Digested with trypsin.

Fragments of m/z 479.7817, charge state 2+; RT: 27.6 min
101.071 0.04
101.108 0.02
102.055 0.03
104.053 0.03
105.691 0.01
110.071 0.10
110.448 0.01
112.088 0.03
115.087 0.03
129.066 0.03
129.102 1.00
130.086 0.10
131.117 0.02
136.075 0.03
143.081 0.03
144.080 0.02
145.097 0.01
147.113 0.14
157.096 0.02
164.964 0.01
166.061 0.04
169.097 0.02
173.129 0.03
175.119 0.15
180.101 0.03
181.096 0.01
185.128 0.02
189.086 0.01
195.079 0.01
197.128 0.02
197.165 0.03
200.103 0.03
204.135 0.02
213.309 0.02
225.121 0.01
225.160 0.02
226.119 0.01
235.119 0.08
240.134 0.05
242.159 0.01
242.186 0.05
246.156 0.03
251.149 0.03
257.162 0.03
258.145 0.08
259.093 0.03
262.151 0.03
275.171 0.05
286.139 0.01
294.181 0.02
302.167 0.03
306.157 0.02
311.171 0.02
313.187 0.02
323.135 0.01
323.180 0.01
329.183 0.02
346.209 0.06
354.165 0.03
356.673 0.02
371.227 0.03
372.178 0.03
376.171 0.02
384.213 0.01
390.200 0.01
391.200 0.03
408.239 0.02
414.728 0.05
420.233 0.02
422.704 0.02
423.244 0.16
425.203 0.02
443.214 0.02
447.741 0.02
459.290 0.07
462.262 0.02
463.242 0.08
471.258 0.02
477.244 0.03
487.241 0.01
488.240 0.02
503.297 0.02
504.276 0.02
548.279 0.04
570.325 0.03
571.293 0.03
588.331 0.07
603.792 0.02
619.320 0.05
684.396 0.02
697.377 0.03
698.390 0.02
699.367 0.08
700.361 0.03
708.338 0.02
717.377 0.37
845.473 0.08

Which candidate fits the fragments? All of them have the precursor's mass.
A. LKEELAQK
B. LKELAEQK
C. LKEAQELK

A fits best.

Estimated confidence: very high, 99%
Peak assignments: immonium Q (101.07) | immonium K (101.11) | immonium E (102.06) | y1-18 (129.10) | y1-17 (130.09) | y1 (147.11) | b2-17 (225.16) | b2 (242.19) | y2-18 (257.16) | y2-17 (258.15) | y2 (275.17) | internal LAQ (313.19) | y3-17 (329.18) | y3 (346.21) | internal EEL-18 (354.17) | b3 (371.23) | internal EEL (372.18) | y7-17^2 (414.73) | y7^2 (423.24) | internal EELA (443.21) | y4 (459.29) | y5-18 (570.33) | y5 (588.33) | b6 (684.40) | y6-18 (699.37) | y6 (717.38) | y7 (845.47)